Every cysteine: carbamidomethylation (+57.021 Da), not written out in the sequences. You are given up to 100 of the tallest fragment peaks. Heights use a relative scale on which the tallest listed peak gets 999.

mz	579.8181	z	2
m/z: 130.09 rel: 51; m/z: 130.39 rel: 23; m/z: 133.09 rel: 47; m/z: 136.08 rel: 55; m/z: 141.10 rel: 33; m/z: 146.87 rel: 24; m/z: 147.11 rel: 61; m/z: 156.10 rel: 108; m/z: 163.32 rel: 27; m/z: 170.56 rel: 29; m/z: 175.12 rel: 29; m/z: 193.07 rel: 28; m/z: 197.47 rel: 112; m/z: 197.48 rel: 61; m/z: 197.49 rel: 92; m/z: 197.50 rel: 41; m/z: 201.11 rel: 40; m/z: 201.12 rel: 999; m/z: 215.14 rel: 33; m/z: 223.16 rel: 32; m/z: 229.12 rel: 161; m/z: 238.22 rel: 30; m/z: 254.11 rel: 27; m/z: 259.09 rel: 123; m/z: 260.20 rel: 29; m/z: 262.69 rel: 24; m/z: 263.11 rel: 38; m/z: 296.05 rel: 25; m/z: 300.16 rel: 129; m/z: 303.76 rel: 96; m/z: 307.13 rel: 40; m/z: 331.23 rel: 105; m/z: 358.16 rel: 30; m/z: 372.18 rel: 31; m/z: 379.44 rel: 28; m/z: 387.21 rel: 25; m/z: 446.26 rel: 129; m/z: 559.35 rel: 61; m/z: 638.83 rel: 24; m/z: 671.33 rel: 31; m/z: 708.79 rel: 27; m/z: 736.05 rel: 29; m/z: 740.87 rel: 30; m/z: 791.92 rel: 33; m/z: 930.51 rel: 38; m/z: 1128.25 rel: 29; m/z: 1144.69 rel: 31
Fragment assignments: 147.11 is y_1 +K, 260.20 is y_2 +L, 331.23 is y_3 +A, 446.26 is y_4 +D, 559.35 is y_5 +I, 930.51 is y_8 +EEI, 229.12 is b_2 +DI, 358.16 is b_3 +E, 130.09 is y_1-NH3, 201.12 is a_2, 259.09 is int EE, 300.16 is int IDA, 372.18 is int IEE
Candidates:
- DIEEIIDALK	confident, 99%
Elemental formula: C51H87N11O19
Mass error: +3.2 ppm
Share of listed intensity explained: 58%
Cleavages seen: 7 of 9
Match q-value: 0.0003
From protein: NADH dehydrogenase [ubiquinone] flavoprotein 2, mitochondrial (NDUFV2, A0A9L0RXB1)
Residues: 215-224
Protein's organism: Equus caballus
Observed mass: 1157.622 Da
Residues the ladder does not order: D1-I2, E4-I5

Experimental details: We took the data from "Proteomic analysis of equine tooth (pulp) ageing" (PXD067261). Organism(s): Equus caballus. Recorded for this sample: material: dental pulp of cheek tooth; extract: guanidine hydrochloride extract. Enzymatic digestion was performed using trypsin. The measurements were made on Q Exactive HF.